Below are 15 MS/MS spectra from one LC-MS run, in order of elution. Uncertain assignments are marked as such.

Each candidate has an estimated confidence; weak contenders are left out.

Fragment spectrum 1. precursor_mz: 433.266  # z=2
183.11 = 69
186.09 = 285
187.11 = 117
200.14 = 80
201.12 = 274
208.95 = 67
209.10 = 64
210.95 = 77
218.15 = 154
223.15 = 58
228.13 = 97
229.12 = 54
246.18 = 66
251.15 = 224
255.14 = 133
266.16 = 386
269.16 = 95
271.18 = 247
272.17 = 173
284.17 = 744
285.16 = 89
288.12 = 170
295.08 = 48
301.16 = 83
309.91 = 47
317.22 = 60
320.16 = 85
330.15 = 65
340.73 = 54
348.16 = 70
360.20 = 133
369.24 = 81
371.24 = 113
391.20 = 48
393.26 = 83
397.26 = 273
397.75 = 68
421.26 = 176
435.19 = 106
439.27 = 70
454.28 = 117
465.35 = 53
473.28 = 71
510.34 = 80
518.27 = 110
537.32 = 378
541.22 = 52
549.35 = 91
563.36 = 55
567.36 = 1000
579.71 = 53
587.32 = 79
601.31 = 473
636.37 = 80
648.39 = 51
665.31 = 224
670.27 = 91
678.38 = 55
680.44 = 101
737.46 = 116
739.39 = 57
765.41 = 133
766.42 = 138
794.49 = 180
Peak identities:
| m/z | ion |
|---|---|
| 186.09 | b3 |
| 228.13 | internal-GGI |
| 266.16 | y2-H2O |
| 284.17 | y2 |
| 285.16 | internal-GGIG |
| 340.73 | y6++ |
| 369.24 | y7++ |
| 397.26 | y3 |
| 397.75 | y8++ |
| 421.26 | internal-GIIH |
| 510.34 | y4 |
| 567.36 | y5 |
| 680.44 | y6 |
| 737.46 | y7 |
| 794.49 | y8 |
Putative peptide: AGGIGIIHK
Confidence: 0.99
Runners-up: n/a
Likely interfering peptide: SIM[Oxidation]M[Oxidation]VPR (2+, m/z 433.22): b2 201.12, y2 272.17, b3 348.16, y3 371.24, y4 518.27, y5 665.31

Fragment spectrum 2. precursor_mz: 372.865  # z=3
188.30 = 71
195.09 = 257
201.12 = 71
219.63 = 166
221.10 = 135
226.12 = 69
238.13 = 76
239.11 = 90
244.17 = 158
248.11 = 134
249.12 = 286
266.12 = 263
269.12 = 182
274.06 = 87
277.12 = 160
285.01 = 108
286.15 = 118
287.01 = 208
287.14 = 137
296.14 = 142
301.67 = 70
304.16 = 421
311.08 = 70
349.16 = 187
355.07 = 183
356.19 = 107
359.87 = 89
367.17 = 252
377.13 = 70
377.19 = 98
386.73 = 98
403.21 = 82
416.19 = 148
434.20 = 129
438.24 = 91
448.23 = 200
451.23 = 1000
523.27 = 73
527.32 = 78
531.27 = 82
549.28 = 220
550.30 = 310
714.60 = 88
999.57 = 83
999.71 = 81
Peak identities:
| m/z | ion |
|---|---|
| 195.09 | internal-GH |
| 201.12 | internal-TV |
| 221.10 | internal-HT-H2O |
| 226.12 | y3++ |
| 238.13 | a3 |
| 239.11 | internal-HT |
| 248.11 | b3-H2O |
| 249.12 | internal-FE-CO |
| 266.12 | b3 |
| 277.12 | internal-FE |
| 286.15 | y2-H2O |
| 287.14 | y2-NH3 |
| 296.14 | internal-GHT |
| 304.16 | y2 |
| 349.16 | b4-H2O |
| 367.17 | b4 |
| 434.20 | y3-NH3 |
| 448.23 | b5-H2O |
| 451.23 | y3 |
| 549.28 | b6-H2O |
| 550.30 | y4 |
Putative peptide: AGHTVTVFER
Confidence: 0.99
Runners-up: n/a

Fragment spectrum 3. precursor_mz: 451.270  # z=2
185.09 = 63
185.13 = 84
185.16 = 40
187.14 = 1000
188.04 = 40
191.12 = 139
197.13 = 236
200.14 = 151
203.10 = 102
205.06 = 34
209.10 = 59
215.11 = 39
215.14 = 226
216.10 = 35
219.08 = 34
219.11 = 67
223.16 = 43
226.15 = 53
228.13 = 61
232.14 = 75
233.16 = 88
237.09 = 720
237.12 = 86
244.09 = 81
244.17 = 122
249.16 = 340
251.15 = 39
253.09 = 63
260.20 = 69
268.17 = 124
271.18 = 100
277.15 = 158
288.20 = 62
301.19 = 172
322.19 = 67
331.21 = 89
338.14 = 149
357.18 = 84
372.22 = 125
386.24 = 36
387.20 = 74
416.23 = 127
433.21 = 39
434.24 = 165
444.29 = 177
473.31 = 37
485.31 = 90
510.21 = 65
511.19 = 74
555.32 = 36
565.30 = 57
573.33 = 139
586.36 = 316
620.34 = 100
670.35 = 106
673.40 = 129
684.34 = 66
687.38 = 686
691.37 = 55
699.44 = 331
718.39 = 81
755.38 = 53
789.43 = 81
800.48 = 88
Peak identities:
| m/z | ion |
|---|---|
| 185.09 | b2-H2O |
| 203.10 | b2 |
| 226.15 | y2-H2O |
| 244.17 | y2 |
| 301.19 | y3 |
| 372.22 | y4 |
| 485.31 | y5 |
| 586.36 | y6 |
| 699.44 | y7 |
| 800.48 | y8 |
Putative peptide: TTLTLAGPK
Confidence: 0.99
Runners-up: n/a
Likely interfering peptide: TLNELVGR (2+, m/z 451.26): b2 215.14, y2 232.14, y3 331.21, y4 444.29, y5 573.33, y6 687.38

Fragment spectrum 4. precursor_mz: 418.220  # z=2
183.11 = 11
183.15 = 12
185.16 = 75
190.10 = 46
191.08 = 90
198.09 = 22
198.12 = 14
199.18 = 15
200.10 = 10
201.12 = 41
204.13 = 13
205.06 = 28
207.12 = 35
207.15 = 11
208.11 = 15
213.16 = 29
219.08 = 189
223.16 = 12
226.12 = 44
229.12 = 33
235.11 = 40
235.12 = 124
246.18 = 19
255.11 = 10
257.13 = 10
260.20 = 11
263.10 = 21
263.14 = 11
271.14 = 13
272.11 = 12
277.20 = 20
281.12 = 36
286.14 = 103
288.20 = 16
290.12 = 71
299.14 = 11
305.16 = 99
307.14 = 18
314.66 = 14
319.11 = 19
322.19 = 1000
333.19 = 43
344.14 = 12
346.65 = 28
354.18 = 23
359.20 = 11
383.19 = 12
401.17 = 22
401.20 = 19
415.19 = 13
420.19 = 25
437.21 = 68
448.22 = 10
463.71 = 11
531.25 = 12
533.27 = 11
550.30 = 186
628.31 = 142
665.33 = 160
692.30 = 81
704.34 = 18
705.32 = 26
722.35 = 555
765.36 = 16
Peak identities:
| m/z | ion |
|---|---|
| 201.12 | internal-DL-CO |
| 229.12 | internal-DL |
| 235.11 | internal-DF-CO |
| 263.10 | internal-DF |
| 286.14 | b3 |
| 305.16 | y2-NH3 |
| 322.19 | y2 |
| 344.14 | internal-DLD |
| 401.17 | internal-GDLD |
| 420.19 | y3-NH3 |
| 437.21 | y3 |
| 533.27 | y4-NH3 |
| 550.30 | y4 |
| 665.33 | y5 |
| 704.34 | y6-H2O |
| 705.32 | y6-NH3 |
| 722.35 | y6 |
Putative peptide: LGDLDFR
Confidence: 0.99
Runners-up: n/a

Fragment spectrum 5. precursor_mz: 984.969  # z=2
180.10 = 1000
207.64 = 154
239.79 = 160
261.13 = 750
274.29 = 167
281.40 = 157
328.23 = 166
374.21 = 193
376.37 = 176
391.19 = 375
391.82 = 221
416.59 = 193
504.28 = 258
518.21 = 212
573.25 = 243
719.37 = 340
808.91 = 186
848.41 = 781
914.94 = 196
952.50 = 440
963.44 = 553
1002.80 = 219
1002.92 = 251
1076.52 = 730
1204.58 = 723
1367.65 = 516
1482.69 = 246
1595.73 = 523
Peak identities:
| m/z | ion |
|---|---|
| 261.13 | b2 |
| 374.21 | b3 |
| 391.19 | y3 |
| 504.28 | y4 |
| 719.37 | y6 |
| 848.41 | y7 |
| 963.44 | y8 |
| 1076.52 | y9 |
| 1204.58 | y10 |
| 1367.65 | y11 |
| 1595.73 | y13 |
Putative peptide: IM[Oxidation]INNYQLDESQISER
Confidence: 0.99
Runners-up: n/a

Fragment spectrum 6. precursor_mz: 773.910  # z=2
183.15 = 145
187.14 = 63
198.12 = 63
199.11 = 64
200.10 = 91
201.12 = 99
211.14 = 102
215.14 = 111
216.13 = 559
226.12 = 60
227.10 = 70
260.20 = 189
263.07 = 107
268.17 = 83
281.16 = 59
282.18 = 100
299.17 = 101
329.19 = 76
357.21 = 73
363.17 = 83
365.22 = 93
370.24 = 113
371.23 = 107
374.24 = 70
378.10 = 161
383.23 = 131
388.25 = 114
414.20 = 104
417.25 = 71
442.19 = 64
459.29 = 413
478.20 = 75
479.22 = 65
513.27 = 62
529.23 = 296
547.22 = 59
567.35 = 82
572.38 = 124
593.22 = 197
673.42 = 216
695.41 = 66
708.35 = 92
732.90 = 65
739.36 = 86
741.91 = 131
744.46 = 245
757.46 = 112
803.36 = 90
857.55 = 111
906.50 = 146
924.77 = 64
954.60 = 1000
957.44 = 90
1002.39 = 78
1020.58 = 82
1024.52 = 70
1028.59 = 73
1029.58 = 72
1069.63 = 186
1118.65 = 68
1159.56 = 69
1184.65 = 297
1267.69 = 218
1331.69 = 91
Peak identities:
| m/z | ion |
|---|---|
| 183.15 | internal-PI-CO |
| 187.14 | internal-TI-CO |
| 198.12 | b2-H2O |
| 199.11 | b2-NH3 |
| 200.10 | internal-AQ |
| 211.14 | internal-PI |
| 215.14 | internal-TI |
| 216.13 | b2 |
| 260.20 | y2 |
| 263.07 | internal-M[Oxidation]D |
| 282.18 | internal-PIA |
| 299.17 | b3-CH4SO |
| 357.21 | internal-ATIA |
| 363.17 | b3 |
| 370.24 | y3-H2O |
| 371.23 | y3-NH3 |
| 378.10 | internal-M[Oxidation]DD |
| 383.23 | internal-PIAT |
| 388.25 | y3 |
| 414.20 | b4-CH4SO |
| 459.29 | y4 |
| 478.20 | b4 |
| 479.22 | b9-H2O++ |
| 529.23 | b5-CH4SO |
| 567.35 | internal-PIATIA |
| 572.38 | y5 |
| 593.22 | b5 |
| 673.42 | y6 |
| 739.36 | b7-CH4SO |
| 741.91 | parent-CH4SO++ |
| 744.46 | y7 |
| 803.36 | b7 |
| 857.55 | y8 |
| 954.60 | y9 |
| 957.44 | b9-H2O |
| 1069.63 | y10 |
| 1159.56 | b11 |
| 1184.65 | y11 |
| 1267.69 | y12-CH4SO |
| 1331.69 | y12 |
Putative peptide: SKM[Oxidation]DDPIATIAQLK
Confidence: 0.99
Runners-up: n/a

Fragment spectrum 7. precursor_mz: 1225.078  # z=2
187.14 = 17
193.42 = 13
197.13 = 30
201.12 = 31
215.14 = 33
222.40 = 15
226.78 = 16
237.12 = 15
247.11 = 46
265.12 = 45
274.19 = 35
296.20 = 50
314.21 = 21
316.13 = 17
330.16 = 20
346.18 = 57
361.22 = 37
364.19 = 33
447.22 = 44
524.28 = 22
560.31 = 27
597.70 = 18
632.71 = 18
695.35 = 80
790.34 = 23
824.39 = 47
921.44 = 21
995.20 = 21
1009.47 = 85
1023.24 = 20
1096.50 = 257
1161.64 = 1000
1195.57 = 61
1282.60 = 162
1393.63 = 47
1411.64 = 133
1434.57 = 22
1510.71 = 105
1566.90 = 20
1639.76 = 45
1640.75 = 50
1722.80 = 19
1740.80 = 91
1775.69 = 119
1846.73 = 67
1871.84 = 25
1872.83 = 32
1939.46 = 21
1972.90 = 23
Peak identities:
| m/z | ion |
|---|---|
| 187.14 | a2 |
| 197.13 | b2-H2O |
| 201.12 | internal-TV |
| 215.14 | b2 |
| 237.12 | internal-YT-CO |
| 247.11 | internal-YT-H2O |
| 265.12 | internal-YT |
| 274.19 | y2 |
| 296.20 | b3-H2O |
| 314.21 | b3 |
| 330.16 | internal-TEV |
| 346.18 | internal-TVY-H2O |
| 361.22 | y3 |
| 364.19 | internal-TVY |
| 524.28 | y4 |
| 560.31 | b5-H2O |
| 695.35 | y6 |
| 824.39 | y7 |
| 921.44 | b8-H2O |
| 1009.47 | y9 |
| 1096.50 | y10 |
| 1195.57 | y11 |
| 1282.60 | y12 |
| 1393.63 | y13-H2O |
| 1411.64 | y13 |
| 1510.71 | y14 |
| 1639.76 | y15 |
| 1640.75 | y15 13C |
| 1722.80 | y16-H2O |
| 1740.80 | y16 |
| 1871.84 | y17 |
| 1872.83 | y17 13C |
| 1972.90 | y18 |
Putative peptide: ITVYTMTEVESVSGQEGNYSVR
Confidence: 0.99
Runners-up: n/a

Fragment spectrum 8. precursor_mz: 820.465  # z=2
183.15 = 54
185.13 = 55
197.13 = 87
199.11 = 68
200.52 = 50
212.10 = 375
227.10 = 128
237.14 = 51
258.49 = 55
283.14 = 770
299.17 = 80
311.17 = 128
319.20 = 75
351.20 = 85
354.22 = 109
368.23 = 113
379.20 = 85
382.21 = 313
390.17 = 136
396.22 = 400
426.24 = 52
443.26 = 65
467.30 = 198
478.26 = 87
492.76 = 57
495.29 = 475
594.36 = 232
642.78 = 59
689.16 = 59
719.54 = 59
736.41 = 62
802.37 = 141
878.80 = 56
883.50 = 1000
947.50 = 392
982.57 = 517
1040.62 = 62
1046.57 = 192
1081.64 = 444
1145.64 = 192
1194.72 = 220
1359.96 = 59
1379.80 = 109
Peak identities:
| m/z | ion |
|---|---|
| 197.13 | b2 |
| 283.14 | internal-PNA |
| 299.17 | internal-NAL |
| 311.17 | b3 |
| 354.22 | a4 |
| 382.21 | b4 |
| 396.22 | internal-PNAL |
| 426.24 | internal-PIQS |
| 467.30 | a5 |
| 478.26 | b5-NH3 |
| 495.29 | b5 |
| 594.36 | b6 |
| 883.50 | y8-CH4SO |
| 947.50 | y8 |
| 982.57 | y9-CH4SO |
| 1046.57 | y9 |
| 1081.64 | y10-CH4SO |
| 1145.64 | y10 |
| 1194.72 | y11-CH4SO |
| 1379.80 | y13-CH4SO |
Putative peptide: VPNALVVPIQSVTM[Oxidation]R
Confidence: 0.90
Runners-up: n/a

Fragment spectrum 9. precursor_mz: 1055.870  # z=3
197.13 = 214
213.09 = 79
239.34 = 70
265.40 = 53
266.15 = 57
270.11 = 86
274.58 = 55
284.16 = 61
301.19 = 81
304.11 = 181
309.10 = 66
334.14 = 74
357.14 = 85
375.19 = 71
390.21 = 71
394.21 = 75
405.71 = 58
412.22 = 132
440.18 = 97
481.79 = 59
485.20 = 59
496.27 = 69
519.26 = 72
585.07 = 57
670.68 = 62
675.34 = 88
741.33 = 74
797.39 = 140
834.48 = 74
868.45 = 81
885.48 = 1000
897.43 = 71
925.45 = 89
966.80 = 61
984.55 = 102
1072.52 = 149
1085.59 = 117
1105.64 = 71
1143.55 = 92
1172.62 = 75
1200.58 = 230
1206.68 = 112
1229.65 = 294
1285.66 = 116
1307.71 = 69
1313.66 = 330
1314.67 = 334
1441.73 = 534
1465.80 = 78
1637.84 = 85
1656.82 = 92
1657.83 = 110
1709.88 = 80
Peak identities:
| m/z | ion |
|---|---|
| 197.13 | internal-PV |
| 213.09 | internal-PD |
| 266.15 | internal-PVS-H2O |
| 270.11 | internal-PDG |
| 284.16 | internal-PVS |
| 357.14 | internal-PDGS |
| 390.21 | y3 |
| 412.22 | internal-PVSQ |
| 496.27 | internal-PLGVE |
| 519.26 | y4 |
| 675.34 | y6 |
| 797.39 | b7 |
| 868.45 | y8-NH3 |
| 885.48 | y8 |
| 925.45 | b8 |
| 984.55 | y9 |
| 1072.52 | b9 |
| 1085.59 | y10 |
| 1143.55 | b10 |
| 1172.62 | y11 |
| 1200.58 | b11 |
| 1229.65 | y12 |
| 1285.66 | a12 |
| 1313.66 | b12 |
| 1314.67 | b12 13C |
| 1441.73 | y14 |
| 1656.82 | y16 |
| 1657.83 | y16 13C |
Putative peptide: FGVVEQHQFAGIPVSQPDGSTVPLGVEQSR
Confidence: 0.99
Runners-up: n/a

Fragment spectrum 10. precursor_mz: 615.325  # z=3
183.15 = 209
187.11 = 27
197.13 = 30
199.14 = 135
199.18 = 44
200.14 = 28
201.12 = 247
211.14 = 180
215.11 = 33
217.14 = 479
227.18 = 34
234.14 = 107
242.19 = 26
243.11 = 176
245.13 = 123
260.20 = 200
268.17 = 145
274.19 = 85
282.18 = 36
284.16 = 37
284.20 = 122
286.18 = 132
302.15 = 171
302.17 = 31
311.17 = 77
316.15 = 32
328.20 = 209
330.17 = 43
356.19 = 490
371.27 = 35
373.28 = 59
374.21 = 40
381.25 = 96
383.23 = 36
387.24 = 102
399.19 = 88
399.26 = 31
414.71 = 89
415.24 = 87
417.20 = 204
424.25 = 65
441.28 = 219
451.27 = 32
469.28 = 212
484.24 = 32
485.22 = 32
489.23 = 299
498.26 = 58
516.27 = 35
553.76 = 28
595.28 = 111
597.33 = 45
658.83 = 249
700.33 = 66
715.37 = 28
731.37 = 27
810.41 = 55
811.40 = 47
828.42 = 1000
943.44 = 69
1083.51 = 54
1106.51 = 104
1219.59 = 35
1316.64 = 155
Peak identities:
| m/z | ion |
|---|---|
| 217.14 | a2 |
| 234.14 | y2 |
| 245.13 | b2 |
| 284.20 | internal-IGL |
| 302.15 | b3 |
| 374.21 | internal-PLY |
| 381.25 | internal-GLIP |
| 387.24 | a4 |
| 414.71 | y7++ |
| 415.24 | b4 |
| 489.23 | internal-PLYD |
| 553.76 | y9++ |
| 595.28 | internal-PPRED |
| 658.83 | y11++ |
| 715.37 | y12++ |
| 731.37 | y6 |
| 810.41 | y7-H2O |
| 811.40 | y7-NH3 |
| 828.42 | y7 |
| 943.44 | y8 |
| 1106.51 | y9 |
| 1219.59 | y10 |
| 1316.64 | y11 |
Putative peptide: MIGLIPLYDPPREDSK
Confidence: 0.99
Runners-up: n/a

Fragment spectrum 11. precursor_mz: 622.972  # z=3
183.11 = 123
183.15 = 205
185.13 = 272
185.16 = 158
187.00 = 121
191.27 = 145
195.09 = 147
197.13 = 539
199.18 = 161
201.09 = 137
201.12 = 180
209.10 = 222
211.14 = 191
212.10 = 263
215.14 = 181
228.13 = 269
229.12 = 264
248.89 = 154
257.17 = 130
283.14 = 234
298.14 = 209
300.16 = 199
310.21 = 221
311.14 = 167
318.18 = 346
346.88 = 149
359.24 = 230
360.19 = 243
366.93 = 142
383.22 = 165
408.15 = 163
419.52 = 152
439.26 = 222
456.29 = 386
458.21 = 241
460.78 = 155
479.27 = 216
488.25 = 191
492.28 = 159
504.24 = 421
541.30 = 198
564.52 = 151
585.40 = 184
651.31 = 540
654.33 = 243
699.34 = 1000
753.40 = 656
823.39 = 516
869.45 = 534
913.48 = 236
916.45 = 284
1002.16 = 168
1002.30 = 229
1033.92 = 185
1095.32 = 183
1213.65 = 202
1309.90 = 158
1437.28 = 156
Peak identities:
| m/z | ion |
|---|---|
| 197.13 | b2 |
| 318.18 | y3 |
| 360.19 | internal-PVY |
| 458.21 | internal-YFF |
| 504.24 | y5 |
| 651.31 | y6 |
| 654.33 | internal-PVYFF |
| 753.40 | b6 |
| 823.39 | y8 |
Putative peptide: VPVYFFYQTAFADGNK
Confidence: 0.90
Runners-up: n/a

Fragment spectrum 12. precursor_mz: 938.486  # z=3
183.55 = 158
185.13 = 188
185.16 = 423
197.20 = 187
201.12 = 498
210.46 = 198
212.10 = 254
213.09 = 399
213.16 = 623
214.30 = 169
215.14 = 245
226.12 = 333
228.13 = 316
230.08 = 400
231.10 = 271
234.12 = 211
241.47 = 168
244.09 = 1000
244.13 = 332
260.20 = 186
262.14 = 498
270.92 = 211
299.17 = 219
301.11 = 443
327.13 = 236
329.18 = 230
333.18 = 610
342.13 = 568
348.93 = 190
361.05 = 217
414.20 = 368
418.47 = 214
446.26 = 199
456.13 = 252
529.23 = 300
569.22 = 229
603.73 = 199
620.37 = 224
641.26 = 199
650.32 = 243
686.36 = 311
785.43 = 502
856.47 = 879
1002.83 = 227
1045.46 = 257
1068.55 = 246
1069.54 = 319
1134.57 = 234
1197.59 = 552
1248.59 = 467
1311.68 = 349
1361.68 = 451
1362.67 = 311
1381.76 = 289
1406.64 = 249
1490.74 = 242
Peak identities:
| m/z | ion |
|---|---|
| 244.09 | b3 |
| 244.13 | y2-H2O |
| 262.14 | y2 |
| 299.17 | internal-NAI |
| 301.11 | internal-DNA |
| 329.18 | y6-H2O++ |
| 333.18 | y3 |
| 414.20 | internal-IDNA |
| 446.26 | y4 |
| 569.22 | b6-NH3 |
| 1248.59 | y11 |
| 1361.68 | y12 |
Putative peptide: GADIDNAIVIVDKQLDETEVQTLADK
Confidence: 0.60
Runners-up: n/a

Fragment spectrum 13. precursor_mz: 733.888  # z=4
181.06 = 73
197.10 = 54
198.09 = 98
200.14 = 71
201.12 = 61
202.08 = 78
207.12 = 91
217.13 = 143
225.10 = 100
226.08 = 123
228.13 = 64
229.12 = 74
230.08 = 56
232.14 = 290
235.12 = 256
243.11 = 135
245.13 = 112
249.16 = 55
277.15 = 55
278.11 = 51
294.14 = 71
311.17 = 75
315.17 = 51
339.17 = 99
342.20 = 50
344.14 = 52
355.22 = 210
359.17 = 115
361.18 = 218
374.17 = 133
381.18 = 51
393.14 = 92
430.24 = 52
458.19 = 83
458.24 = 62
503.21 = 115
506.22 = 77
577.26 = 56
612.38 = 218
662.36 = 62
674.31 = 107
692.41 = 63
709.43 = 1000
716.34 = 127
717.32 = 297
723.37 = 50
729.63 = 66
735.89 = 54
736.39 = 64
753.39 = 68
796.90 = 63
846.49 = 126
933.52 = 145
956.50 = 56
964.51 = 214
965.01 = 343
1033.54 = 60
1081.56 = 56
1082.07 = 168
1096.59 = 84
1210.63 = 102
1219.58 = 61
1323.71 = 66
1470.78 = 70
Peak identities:
| m/z | ion |
|---|---|
| 200.14 | internal-NL-CO |
| 201.12 | internal-LS |
| 202.08 | internal-SN |
| 207.12 | internal-PH-CO |
| 217.13 | internal-PF-CO |
| 225.10 | b2-H2O |
| 226.08 | b2-NH3 |
| 228.13 | internal-NL |
| 235.12 | internal-PH |
| 243.11 | b2 |
| 245.13 | internal-PF |
| 278.11 | internal-NY |
| 315.17 | internal-NLS |
| 339.17 | b3-NH3 |
| 355.22 | y6++ |
| 359.17 | internal-PFN |
| 361.18 | internal-FNV |
| 458.24 | internal-PFNV |
| 612.38 | y5 |
| 662.36 | y11++ |
| 692.41 | y6-NH3 |
| 709.43 | y6 |
| 729.63 | parent-NH3++++ |
| 735.89 | y12++ |
| 736.39 | y12++ 13C |
| 753.39 | b7-H2O |
| 846.49 | y7 |
| 933.52 | y8 |
| 964.51 | y16++ |
| 965.01 | y16++ 13C |
| 1081.56 | y18++ |
| 1096.59 | y9 |
| 1210.63 | y10 |
| 1323.71 | y11 |
| 1470.78 | y12 |
Putative peptide: QNLSNLTPHPFNVFLNYSHPPVLQR
Confidence: 0.90
Runners-up: n/a

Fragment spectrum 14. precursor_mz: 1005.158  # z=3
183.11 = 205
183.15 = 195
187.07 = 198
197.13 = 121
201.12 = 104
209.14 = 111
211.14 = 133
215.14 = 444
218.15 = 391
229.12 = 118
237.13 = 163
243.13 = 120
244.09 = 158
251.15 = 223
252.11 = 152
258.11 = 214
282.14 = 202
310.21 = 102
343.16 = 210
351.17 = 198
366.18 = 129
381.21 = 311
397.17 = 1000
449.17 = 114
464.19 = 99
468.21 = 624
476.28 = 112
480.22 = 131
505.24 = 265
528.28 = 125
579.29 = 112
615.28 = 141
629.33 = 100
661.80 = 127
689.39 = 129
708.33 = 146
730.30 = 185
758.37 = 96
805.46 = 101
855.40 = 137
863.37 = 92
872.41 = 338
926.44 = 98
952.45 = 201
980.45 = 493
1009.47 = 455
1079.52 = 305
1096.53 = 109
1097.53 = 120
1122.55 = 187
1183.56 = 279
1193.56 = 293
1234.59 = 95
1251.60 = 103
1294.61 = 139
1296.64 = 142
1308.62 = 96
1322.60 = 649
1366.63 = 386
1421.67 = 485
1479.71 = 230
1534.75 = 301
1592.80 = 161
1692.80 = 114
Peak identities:
| m/z | ion |
|---|---|
| 183.11 | a2 |
| 187.07 | internal-AD |
| 201.12 | y2-NH3 |
| 209.14 | internal-HV-CO |
| 215.14 | internal-EL-CO |
| 218.15 | y2 |
| 229.12 | internal-DL |
| 237.13 | internal-HV |
| 243.13 | internal-EL |
| 244.09 | internal-NE |
| 251.15 | internal-LH |
| 252.11 | internal-HN |
| 258.11 | internal-ADA |
| 282.14 | b3 |
| 343.16 | internal-VNE |
| 366.18 | internal-DLH |
| 381.21 | y3 |
| 397.17 | b4 |
| 449.17 | internal-DAFD |
| 468.21 | b5 |
| 480.22 | internal-HVNE |
| 505.24 | y8++ |
| 528.28 | y4 |
| 615.28 | b6 |
| 629.33 | y5 |
| 661.80 | b12++ |
| 730.30 | b7 |
| 758.37 | y6 |
| 872.41 | y7 |
| 952.45 | a9 |
| 980.45 | b9 |
| 1009.47 | y8 |
| 1079.52 | b10 |
| 1122.55 | y9 |
| 1193.56 | b11 |
| 1251.60 | y10 |
| 1294.61 | a12 |
| 1308.62 | b23-NH3++ |
| 1322.60 | b12 |
| 1366.63 | y11 |
| 1421.67 | b13 |
| 1479.71 | y12 |
| 1534.75 | b14 |
| 1592.80 | y13 |
Putative peptide: [Gln->pyro-Glu]-QVADAFDLHVNEVLIDELHNETFYAK
Confidence: 0.99
Runners-up: n/a

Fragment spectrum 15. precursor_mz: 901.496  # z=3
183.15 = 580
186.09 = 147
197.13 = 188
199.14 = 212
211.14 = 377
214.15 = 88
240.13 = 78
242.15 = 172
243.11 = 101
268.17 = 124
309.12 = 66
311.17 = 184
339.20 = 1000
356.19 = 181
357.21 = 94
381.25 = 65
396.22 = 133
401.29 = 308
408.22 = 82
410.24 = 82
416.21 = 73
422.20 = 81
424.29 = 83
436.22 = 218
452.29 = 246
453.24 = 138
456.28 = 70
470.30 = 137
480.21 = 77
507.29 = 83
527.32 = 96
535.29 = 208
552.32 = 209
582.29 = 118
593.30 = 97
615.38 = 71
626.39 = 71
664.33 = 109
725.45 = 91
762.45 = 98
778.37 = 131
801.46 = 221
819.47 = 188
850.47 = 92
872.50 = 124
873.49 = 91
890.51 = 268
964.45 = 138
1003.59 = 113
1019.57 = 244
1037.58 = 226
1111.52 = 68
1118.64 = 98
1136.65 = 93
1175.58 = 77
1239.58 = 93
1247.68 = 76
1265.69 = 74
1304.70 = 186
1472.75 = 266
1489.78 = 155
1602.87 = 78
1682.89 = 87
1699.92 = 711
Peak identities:
| m/z | ion |
|---|---|
| 199.14 | b2 |
| 381.25 | b4-H2O |
| 416.21 | y4-CH4SO |
| 456.28 | b5 |
| 480.21 | y4 |
| 593.30 | y5 |
| 626.39 | b7 |
| 664.33 | y6 |
| 725.45 | b8 |
| 778.37 | y7 |
| 964.45 | y8 |
| 1111.52 | y9 |
| 1175.58 | y11-CH4SO |
| 1239.58 | y11 |
Putative peptide: VVVTGIGVLSPIGLSAGAFWNALM[Oxidation]EGK
Confidence: 0.90
Runners-up: n/a

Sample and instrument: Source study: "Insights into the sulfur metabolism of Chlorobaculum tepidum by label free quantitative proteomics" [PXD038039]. Sample origin: Chlorobaculum tepidum TLS. The digest was prepared with trypsin. How were the ions fragmented? By HCD.